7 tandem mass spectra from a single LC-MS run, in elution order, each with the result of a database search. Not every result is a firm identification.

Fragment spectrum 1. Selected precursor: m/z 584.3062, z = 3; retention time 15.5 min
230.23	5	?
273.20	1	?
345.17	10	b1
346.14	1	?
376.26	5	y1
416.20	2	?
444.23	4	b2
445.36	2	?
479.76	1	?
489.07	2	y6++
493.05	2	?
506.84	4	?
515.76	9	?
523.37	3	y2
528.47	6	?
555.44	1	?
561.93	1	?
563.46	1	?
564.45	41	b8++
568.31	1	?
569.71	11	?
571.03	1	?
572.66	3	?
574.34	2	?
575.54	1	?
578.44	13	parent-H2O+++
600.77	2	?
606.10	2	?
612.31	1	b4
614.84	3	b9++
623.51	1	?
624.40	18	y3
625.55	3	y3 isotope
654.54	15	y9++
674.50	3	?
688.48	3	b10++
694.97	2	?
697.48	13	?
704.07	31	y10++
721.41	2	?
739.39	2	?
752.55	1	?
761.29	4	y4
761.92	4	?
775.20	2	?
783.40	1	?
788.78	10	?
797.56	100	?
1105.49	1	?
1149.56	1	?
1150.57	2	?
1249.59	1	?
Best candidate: (tmt)-DVPAYSQDTFK(tmt) and a sodium ion in place of a proton (+21.982 Da), position not fixed by the fragments
Match probability: 90%
Alternative assignments: none close

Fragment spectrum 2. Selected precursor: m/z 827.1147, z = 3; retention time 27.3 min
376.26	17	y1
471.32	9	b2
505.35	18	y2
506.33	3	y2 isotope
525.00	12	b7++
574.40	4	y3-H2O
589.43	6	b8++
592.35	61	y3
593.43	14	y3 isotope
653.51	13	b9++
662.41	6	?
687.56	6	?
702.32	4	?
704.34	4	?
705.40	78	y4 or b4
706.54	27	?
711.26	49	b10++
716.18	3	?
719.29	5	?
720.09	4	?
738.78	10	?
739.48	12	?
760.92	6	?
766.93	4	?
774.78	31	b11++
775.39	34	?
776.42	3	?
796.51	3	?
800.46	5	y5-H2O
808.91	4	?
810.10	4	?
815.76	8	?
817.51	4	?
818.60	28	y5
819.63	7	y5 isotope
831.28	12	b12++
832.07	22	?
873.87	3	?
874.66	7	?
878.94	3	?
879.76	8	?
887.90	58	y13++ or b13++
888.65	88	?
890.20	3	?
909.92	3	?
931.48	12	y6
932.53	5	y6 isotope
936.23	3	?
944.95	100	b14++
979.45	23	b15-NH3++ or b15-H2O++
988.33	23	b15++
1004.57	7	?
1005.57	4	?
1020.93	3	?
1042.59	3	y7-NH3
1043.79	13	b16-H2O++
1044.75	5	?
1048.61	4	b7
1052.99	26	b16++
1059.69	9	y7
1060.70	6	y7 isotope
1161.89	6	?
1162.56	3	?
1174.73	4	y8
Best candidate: (tmt)-LQPHPMDEQDQLLLSEK(tmt)
Match probability: 99%
Alternative assignments: none close
Formula: C103[13C]8H181N25[15N]2O34S | Intensity explained: 67%

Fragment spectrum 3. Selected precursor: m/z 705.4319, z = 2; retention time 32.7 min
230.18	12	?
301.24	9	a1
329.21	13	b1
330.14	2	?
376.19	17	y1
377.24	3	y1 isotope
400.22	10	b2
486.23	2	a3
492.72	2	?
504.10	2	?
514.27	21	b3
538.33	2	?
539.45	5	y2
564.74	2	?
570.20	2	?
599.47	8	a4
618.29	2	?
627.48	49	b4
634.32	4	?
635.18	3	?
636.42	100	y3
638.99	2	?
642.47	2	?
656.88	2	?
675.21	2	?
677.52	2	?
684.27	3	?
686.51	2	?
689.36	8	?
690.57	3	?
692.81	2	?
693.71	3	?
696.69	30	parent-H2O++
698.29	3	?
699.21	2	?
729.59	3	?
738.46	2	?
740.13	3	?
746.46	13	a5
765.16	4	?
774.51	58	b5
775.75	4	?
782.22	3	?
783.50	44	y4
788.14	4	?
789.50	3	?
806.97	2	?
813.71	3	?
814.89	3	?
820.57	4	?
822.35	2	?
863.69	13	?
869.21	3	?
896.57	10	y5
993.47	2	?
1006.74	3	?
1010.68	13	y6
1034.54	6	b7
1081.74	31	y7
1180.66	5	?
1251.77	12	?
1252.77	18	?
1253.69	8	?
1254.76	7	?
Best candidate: (tmt)-VANLFPYK(tmt)
Match probability: 70%
Alternative assignments: (tmt)-VANIFPYK(tmt) 30%
The I/L forms fit the peaks equally well.

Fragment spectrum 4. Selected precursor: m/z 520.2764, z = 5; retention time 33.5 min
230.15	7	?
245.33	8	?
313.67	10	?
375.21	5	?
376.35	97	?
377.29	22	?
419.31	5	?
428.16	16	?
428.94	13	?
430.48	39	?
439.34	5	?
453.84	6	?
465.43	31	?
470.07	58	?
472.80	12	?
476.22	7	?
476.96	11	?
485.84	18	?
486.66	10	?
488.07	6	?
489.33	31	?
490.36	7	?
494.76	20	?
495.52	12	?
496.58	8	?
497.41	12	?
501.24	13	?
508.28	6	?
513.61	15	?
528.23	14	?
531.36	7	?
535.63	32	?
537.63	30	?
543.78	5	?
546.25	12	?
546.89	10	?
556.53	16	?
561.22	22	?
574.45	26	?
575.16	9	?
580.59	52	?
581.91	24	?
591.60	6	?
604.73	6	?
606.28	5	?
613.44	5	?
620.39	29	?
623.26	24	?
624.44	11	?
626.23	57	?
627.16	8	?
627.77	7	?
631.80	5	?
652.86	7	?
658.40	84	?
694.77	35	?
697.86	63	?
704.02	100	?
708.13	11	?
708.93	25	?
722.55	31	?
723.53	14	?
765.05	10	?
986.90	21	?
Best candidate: unknown

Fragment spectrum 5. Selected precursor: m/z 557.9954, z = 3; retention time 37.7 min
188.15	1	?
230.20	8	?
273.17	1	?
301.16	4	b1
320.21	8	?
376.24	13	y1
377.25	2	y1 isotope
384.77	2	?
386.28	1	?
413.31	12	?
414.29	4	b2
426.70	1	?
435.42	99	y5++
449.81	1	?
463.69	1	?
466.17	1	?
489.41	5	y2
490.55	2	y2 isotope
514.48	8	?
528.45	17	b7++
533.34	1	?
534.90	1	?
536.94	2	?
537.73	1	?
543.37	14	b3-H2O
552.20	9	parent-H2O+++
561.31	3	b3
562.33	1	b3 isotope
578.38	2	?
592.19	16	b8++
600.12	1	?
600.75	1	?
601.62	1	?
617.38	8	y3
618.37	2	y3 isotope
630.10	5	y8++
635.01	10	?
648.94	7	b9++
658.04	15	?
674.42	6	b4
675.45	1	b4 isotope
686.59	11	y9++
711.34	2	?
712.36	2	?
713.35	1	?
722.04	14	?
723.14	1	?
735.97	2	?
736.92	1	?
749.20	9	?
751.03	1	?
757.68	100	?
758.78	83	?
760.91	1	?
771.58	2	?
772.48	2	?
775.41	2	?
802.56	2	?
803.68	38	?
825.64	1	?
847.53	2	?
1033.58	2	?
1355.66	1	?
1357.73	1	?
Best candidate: (tmt)-ALFLETEQLK(tmt) + a sodium ion in place of a proton (+21.982 Da) (site open)
Match probability: 90%
Alternative assignments: none close

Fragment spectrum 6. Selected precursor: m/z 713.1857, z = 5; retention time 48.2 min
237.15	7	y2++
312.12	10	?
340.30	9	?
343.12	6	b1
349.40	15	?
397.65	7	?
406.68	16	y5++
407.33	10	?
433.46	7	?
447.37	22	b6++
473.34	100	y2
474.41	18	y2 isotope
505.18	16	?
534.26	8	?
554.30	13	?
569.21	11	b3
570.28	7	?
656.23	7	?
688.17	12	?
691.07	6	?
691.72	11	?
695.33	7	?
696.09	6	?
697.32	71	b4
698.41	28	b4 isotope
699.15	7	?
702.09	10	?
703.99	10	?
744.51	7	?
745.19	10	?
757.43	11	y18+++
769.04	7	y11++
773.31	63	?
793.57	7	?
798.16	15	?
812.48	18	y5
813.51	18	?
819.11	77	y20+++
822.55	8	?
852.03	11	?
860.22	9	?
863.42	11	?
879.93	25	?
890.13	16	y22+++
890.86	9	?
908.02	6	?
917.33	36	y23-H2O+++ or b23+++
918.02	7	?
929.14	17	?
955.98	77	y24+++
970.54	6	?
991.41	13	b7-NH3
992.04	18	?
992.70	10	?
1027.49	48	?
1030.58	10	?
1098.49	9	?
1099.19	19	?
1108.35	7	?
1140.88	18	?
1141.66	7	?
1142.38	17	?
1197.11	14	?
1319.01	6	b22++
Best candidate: (tmt)-LPEQPVDVPSEIADSSMTRPQELPELPK(tmt) via the M+1 peak
Match probability: 90%
Alternative assignments: none close
Formula: C151[13C]8H260N36[15N]2O51S | Intensity explained: 48%

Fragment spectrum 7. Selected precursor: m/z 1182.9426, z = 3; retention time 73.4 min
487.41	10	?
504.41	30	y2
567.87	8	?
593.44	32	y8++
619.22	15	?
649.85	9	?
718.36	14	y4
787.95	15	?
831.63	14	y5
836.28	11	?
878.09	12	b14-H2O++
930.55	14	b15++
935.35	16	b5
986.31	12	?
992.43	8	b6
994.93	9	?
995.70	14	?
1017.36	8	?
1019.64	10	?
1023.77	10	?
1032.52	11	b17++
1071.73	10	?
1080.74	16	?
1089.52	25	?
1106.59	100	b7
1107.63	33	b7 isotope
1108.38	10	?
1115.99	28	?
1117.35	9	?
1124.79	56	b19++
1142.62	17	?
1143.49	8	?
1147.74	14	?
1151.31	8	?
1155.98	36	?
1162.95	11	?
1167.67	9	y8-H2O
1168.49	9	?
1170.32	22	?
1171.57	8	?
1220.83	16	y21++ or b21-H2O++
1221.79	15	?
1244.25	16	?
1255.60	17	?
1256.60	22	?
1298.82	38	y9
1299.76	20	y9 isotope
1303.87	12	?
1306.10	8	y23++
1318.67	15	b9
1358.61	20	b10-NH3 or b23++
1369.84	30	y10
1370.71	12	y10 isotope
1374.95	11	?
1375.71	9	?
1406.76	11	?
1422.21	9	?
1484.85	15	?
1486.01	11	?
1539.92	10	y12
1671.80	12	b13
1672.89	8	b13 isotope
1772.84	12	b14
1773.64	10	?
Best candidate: (tmt)-NWEEFGNPDGPQATSFGIALPAWIVDQK(tmt) via the M+1 peak
Match probability: 99%
Alternative assignments: none close
Formula: C158[13C]8H243N37[15N]2O47 | Intensity explained: 51%

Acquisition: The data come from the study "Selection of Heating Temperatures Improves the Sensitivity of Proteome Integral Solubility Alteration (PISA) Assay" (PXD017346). The biological material was derived from Homo sapiens. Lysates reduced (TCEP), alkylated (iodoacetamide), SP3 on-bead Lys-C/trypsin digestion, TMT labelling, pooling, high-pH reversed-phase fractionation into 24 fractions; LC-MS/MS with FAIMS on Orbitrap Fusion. Sample details: material: cell line lysate. Protease used: trypsin. The instrument in this experiment was Orbitrap Fusion; ions were fragmented by CID. Fragment tolerance: 0.5 m/z.